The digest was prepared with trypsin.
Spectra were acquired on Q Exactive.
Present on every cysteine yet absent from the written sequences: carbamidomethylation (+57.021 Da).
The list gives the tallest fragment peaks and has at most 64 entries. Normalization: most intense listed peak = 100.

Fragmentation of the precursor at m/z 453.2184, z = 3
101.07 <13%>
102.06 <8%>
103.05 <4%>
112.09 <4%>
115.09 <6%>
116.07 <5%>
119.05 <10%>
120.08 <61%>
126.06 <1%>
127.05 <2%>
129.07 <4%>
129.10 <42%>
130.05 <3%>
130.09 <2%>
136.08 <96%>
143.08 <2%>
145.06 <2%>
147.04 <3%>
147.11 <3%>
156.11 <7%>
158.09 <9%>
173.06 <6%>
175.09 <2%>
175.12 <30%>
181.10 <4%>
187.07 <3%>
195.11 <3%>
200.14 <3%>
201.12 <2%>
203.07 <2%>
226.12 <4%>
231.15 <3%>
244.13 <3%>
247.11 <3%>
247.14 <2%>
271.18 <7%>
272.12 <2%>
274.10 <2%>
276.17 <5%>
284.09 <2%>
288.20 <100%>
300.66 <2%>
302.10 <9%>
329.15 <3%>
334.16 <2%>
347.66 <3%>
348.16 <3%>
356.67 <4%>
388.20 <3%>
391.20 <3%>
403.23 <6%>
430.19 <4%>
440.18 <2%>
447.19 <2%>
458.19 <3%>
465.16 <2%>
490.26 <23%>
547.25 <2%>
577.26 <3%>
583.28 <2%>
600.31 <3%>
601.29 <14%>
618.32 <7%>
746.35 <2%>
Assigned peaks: 175.12 -> y1 +R | 288.20 -> y2 +L | 403.23 -> y3 +D | 490.26 -> y4 +S | 618.32 -> y5 +Q | 276.17 -> b2 +FK | 391.20 -> b3 +D | 577.26 -> b5 +GE | 158.09 -> y1-NH3 | 271.18 -> y2-NH3 | 600.31 -> y5-H2O | 601.29 -> y5-NH3 | 300.66 -> y5-H2O 2+ | 145.06 -> DG-CO internal | 173.06 -> DG internal | 187.07 -> GE internal | 203.07 -> SD internal | 244.13 -> KD internal | 284.09 -> DGE-H2O internal | 302.10 -> DGE internal | 430.19 -> KDGE internal | 465.16 -> DGEY internal | 101.07 -> Q immonium | 102.06 -> E immonium | 112.09 -> R-NH3 immonium | 120.08 -> F immonium | 136.08 -> Y immonium
Best candidate: FKDGEYQSDLR
Certainty: 99%
Chemical formula: C59H88N16O21
Explained intensity: 73%
Bonds covered: 8 of 10
Neutral mass: 1356.633 Da